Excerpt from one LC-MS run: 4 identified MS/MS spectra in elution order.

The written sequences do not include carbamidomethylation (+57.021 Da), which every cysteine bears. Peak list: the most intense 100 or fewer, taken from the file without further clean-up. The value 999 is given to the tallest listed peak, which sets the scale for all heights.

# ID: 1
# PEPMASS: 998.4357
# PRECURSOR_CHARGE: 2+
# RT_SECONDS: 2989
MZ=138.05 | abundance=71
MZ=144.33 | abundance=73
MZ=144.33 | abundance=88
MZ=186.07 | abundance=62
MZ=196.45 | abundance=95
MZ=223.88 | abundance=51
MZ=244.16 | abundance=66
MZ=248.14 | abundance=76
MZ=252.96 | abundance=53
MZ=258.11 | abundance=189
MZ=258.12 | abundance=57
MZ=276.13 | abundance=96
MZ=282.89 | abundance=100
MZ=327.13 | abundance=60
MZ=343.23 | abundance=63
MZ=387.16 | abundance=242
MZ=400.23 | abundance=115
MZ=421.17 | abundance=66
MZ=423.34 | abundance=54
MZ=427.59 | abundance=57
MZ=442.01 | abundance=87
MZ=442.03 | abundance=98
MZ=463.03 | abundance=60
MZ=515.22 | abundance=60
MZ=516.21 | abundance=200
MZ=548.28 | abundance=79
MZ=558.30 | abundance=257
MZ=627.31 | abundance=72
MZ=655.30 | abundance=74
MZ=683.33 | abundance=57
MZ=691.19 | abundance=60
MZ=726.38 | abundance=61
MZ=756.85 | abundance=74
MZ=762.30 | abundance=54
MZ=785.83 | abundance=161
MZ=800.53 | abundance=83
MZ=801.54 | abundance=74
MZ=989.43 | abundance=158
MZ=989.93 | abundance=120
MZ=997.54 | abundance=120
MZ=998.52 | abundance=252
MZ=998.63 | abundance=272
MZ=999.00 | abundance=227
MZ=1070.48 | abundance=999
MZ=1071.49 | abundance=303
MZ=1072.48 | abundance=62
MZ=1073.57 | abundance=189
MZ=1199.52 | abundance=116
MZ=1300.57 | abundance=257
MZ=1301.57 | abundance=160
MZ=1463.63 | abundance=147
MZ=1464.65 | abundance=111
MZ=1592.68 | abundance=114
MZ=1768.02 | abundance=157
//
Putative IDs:
1. QFQEYTEPGGGEDGTPQR	good
Modified residues: none; Elemental formula: C84H122N24O33; Calculated monoisotopic mass: 1994.8606 Da; Source protein: Dynein light intermediate chain (DYNC1LI1, A0A671YG44); Organism: Sparus aurata
Peak labels: a2 = 248.14, internal QE = 258.11, b2-18 = 258.12, b2 = 276.13, b3-17 = 387.16, y3 = 400.23, internal QEY = 421.17, b4-18 = 515.22, b4-17 = 516.21, y5 = 558.30, prec-18(2+) = 989.43, prec-18(2+) isotope = 989.93, y11 = 1070.48, y11 isotope = 1071.49, y11 2nd isotope = 1072.48, y12 = 1199.52, y13 = 1300.57, y13 isotope = 1301.57, y14 = 1463.63, y14 isotope = 1464.65, y15 = 1592.68

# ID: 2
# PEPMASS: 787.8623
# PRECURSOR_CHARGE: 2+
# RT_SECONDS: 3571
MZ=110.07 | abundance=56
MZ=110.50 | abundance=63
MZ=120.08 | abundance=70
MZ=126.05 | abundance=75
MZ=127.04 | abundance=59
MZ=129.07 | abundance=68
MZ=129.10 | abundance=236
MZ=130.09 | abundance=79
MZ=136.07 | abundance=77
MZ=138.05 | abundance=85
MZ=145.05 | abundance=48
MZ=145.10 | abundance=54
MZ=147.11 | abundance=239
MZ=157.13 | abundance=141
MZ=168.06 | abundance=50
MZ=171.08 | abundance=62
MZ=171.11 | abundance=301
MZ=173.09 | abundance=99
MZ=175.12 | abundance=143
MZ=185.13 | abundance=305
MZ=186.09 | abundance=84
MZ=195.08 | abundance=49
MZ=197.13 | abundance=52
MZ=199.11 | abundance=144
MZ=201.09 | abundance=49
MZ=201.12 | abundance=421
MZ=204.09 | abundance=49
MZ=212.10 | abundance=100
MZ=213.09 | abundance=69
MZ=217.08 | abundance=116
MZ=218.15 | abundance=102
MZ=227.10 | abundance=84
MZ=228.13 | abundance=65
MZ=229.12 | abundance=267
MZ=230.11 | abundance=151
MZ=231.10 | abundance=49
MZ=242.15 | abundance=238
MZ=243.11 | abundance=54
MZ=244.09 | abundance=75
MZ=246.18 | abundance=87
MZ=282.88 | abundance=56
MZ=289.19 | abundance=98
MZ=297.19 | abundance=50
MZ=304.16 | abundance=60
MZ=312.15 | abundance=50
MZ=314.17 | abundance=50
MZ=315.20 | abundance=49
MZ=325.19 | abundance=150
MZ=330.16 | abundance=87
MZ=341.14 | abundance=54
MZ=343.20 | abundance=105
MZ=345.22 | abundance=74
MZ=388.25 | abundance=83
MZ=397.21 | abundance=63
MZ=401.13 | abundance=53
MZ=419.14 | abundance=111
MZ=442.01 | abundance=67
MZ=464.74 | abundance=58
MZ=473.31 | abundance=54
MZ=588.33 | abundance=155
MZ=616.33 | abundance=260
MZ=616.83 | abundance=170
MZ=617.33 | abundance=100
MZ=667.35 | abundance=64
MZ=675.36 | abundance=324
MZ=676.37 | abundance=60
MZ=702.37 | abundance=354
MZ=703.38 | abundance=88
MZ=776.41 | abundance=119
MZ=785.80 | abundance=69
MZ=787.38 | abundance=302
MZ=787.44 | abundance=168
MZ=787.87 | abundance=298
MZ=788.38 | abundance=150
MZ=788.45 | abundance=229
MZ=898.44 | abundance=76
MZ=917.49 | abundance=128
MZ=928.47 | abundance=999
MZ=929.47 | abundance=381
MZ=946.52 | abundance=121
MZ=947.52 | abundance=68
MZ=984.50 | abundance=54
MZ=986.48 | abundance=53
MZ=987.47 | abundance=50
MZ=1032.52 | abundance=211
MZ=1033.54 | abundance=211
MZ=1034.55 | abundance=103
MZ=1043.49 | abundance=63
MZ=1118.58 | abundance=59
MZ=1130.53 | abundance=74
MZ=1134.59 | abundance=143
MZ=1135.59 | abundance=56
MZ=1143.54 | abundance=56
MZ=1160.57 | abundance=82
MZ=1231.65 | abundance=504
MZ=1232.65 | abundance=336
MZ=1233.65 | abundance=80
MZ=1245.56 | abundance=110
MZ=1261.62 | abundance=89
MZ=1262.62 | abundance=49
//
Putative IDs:
1. DLTDSDPEPSTIER	firm
Modified residues: none; Elemental formula: C64H103N17O29; Calculated monoisotopic mass: 1573.7108 Da; Source protein: Cytokine-like nuclear factor N-PAC (GLYR1, A0A671UST6); Organism: Sparus aurata
Peak labels: y1 = 175.12, a2 = 201.12, b2 = 229.12, y2 = 304.16, b3-18 = 312.15, b3 = 330.16, internal TDSD = 419.14, y8(2+) = 464.74, y6 = 702.37, y6 isotope = 703.38, y8 = 928.47, y8 isotope = 929.47, y9 = 1043.49, y10 = 1130.53, y11 = 1245.56
Probably mixed in: IGATPTSGLTSDQVVK, charge 2, m/z 787.43; its peaks: y1 = 147.11, b2 = 171.11, b3 = 242.15, y2 = 246.18, b4 = 343.20, y4 = 473.31, y5 = 588.33, y6 = 675.36, y7 = 776.41, y9 = 946.52, y10 = 1033.54, y11 = 1134.59, y12 = 1231.65

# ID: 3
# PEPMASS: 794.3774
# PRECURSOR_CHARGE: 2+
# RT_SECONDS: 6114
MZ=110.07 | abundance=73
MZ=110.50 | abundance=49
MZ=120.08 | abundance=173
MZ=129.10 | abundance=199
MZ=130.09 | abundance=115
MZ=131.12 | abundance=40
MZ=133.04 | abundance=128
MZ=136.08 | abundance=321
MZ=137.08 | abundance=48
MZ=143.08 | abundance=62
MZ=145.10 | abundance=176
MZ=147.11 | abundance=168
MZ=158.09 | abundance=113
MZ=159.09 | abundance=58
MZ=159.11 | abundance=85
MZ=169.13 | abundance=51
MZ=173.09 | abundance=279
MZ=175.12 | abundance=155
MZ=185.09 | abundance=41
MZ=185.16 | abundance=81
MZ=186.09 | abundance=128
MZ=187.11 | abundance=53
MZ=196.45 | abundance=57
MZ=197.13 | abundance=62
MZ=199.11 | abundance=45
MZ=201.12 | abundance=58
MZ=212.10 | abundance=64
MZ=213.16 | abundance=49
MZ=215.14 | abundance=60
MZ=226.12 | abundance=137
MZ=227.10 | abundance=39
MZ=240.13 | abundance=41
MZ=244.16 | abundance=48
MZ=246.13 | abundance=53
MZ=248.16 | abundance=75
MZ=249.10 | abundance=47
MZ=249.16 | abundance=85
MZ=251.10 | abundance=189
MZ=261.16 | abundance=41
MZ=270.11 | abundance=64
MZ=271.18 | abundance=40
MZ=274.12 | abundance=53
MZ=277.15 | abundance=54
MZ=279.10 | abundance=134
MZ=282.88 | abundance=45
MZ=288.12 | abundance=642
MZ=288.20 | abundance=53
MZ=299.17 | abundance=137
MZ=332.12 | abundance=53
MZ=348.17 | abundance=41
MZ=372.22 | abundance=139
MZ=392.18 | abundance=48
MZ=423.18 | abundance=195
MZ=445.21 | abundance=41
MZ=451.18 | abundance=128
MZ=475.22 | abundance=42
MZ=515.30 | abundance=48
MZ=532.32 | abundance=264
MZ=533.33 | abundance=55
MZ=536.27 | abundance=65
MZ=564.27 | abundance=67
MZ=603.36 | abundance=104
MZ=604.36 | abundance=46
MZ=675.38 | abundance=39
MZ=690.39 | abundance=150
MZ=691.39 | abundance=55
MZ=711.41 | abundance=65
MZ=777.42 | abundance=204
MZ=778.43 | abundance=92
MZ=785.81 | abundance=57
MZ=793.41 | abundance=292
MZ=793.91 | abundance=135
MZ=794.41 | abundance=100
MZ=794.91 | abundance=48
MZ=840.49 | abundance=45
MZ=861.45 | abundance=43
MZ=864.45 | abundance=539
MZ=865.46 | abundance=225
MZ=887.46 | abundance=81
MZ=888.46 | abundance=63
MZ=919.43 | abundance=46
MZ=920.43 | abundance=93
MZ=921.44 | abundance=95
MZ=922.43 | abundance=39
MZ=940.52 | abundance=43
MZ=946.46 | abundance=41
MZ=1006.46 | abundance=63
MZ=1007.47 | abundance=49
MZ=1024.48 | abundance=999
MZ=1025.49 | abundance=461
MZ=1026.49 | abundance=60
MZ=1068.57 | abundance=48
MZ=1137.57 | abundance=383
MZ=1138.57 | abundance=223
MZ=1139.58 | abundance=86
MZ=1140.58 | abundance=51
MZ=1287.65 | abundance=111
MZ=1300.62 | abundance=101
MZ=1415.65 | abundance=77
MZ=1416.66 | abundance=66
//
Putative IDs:
1. TADYLCSSSAPFLR	firm
Modified residues: only the fixed ones; Elemental formula: C69H106N18O23S; Calculated monoisotopic mass: 1586.7399 Da; Source protein: Proteasome assembly chaperone 1 (psmg1, A0A671TTW9); Organism: Sparus aurata
Peak labels: immonium F = 120.08, immonium C(cam) = 133.04, immonium Y = 136.08, immonium Y isotope = 137.08, a2 = 145.10, y1-17 = 158.09, b2 = 173.09, y1 = 175.12, internal LC-28 = 246.13, internal YL-28 = 249.16, internal DY-28 = 251.10, internal FL = 261.16, b3-18 = 270.11, y2-17 = 271.18, internal LC = 274.12, internal YL = 277.15, internal DY = 279.10, b3 = 288.12, y2 = 288.20, internal DYL = 392.18, a4 = 423.18, b4 = 451.18, y4-17 = 515.30, y4 = 532.32, y4 isotope = 533.33, a5 = 536.27, b5 = 564.27, y5 = 603.36, y5 isotope = 604.36, y6 = 690.39, y6 isotope = 691.39, y7 = 777.42, y7 isotope = 778.43, y8 = 864.45, y8 isotope = 865.46, y9 = 1024.48, y9 isotope = 1025.49, y9 2nd isotope = 1026.49, y10 = 1137.57, y10 isotope = 1138.57, y10 2nd isotope = 1139.58, y10 3rd isotope = 1140.58, y11 = 1300.62, y12 = 1415.65, y12 isotope = 1416.66

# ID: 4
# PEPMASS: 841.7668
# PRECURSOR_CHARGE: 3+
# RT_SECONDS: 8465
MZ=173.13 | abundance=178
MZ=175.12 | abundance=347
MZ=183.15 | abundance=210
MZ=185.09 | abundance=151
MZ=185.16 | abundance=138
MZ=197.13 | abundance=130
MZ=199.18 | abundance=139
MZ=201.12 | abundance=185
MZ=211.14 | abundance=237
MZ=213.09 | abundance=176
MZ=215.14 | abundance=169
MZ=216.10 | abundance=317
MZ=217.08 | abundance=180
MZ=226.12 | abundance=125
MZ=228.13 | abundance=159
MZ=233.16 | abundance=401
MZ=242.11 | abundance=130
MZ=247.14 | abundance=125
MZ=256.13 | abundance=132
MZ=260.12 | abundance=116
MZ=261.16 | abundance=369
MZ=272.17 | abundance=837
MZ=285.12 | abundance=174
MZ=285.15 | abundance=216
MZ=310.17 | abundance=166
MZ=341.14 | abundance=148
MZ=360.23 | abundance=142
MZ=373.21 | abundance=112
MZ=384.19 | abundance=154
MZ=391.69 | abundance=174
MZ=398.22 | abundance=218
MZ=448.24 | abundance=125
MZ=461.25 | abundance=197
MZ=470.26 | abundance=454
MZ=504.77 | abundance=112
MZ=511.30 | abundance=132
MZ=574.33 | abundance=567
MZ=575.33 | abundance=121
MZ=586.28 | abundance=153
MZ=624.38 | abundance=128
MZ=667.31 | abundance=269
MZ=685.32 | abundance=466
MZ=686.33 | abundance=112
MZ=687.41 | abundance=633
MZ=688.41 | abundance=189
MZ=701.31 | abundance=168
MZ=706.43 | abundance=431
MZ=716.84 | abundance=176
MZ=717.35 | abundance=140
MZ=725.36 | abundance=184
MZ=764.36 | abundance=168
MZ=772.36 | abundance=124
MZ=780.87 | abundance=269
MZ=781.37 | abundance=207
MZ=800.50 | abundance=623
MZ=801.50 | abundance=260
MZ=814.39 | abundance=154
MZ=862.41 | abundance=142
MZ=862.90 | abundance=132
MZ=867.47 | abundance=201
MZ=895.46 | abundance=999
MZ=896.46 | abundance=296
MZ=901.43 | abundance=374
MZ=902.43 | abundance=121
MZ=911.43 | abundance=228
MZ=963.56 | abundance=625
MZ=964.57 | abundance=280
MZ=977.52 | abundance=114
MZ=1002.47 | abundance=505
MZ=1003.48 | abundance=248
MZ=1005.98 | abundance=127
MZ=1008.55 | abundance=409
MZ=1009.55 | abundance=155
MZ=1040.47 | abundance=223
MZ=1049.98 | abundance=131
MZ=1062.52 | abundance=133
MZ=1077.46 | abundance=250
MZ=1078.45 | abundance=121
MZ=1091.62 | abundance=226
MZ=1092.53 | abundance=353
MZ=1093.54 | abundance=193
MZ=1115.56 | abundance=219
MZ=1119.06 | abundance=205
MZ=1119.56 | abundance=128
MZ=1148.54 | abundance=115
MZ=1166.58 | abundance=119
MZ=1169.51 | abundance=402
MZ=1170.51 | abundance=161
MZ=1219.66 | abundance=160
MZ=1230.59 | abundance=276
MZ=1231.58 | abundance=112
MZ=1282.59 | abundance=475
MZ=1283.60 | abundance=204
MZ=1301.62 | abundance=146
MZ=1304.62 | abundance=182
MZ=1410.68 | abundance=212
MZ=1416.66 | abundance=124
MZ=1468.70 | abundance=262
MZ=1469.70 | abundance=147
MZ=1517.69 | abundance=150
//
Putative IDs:
1. FIHLLHSEDPDQQYLILNTAR	good
Modified residues: none; Elemental formula: C114H175N31O34; Calculated monoisotopic mass: 2522.2918 Da; Source protein: Vacuolar protein sorting-associated protein 35 (VPS35, A0A671U9A4); Organism: Sparus aurata
Peak labels: y1 = 175.12, a2 = 233.16, b2 = 261.16, internal PDQ = 341.14, b3 = 398.22, y4 = 461.25, b4 = 511.30, y5 = 574.33, y5 isotope = 575.33, b5 = 624.38, y6 = 687.41, y6 isotope = 688.41, b12(2+) = 716.84, b12(2+) isotope = 717.35, b13-17(2+) = 772.36, b13(2+) = 780.87, y7 = 800.50, y7 isotope = 801.50, b14(2+) = 862.41, b14(2+) isotope = 862.90, y8 = 963.56, y8 isotope = 964.57, b8 = 977.52, y9 = 1091.62, b9 = 1092.53, b9 isotope = 1093.54, b20-17(2+) = 1166.58, b11 = 1304.62

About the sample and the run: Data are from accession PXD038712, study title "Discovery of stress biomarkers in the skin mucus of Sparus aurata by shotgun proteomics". This one is from Sparus aurata. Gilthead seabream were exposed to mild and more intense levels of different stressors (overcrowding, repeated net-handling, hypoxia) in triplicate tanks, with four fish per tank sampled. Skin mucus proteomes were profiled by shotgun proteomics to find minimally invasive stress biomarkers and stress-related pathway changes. The sample: material: skin mucus; treatment: hypoxia. The protease here was trypsin. Instrument: Q Exactive.